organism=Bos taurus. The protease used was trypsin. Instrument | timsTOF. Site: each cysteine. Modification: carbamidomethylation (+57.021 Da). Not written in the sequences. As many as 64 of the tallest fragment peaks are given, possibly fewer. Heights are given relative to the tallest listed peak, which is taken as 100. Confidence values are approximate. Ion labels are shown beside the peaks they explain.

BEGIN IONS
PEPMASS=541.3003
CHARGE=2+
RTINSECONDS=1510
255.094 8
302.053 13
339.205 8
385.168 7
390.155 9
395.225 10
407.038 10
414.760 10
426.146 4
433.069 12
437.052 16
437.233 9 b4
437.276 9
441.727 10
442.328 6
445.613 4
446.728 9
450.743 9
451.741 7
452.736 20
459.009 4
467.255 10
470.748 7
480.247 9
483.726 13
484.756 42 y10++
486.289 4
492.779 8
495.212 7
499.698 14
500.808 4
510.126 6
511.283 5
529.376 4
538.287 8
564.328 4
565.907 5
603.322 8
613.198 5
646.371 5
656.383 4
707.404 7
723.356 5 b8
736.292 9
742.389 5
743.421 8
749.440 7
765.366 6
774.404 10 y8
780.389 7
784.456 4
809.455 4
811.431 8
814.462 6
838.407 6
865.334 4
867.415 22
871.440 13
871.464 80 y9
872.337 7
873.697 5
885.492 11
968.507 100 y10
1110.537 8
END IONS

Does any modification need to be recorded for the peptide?
Negative.

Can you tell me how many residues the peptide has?
It contains 11 residues.

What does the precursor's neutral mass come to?
Using (m/z − 1.00728) × 2, the mass is 1080.586 Da.

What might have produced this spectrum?
IPPEGSAALAR (confidence 98%)

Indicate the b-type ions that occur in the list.
b4 and b8.

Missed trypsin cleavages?
No site was missed.

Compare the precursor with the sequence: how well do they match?
A theoretical m/z of 541.3037 puts the error at -6.2 ppm.